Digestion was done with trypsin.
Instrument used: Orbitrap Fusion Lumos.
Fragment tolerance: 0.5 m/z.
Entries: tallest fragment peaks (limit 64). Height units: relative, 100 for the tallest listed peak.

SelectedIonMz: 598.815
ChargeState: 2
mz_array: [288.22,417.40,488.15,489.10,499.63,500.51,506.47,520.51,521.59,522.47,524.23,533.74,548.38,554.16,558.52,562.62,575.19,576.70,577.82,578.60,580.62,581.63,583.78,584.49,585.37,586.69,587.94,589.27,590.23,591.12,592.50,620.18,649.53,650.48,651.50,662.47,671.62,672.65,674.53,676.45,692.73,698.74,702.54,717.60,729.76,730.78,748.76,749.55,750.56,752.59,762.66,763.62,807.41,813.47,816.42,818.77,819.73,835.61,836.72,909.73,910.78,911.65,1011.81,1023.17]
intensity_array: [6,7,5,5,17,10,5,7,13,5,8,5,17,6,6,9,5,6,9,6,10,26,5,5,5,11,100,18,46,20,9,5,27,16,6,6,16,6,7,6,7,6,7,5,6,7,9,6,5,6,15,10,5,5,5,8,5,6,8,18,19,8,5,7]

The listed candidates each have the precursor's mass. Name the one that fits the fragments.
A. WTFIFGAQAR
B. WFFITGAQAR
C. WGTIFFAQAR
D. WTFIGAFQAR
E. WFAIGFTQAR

Option D, WTFIGAFQAR.

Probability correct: 99%
Ions assigned: 288.22: b2; 417.40: b3-H2O; 520.51: a4; 521.59: y4; 522.47: y4 iso1; 548.38: b4; 590.23: precursor-H2O++; 592.50: y5; 649.53: y6; 676.45: b6; 762.66: y7; 909.73: y8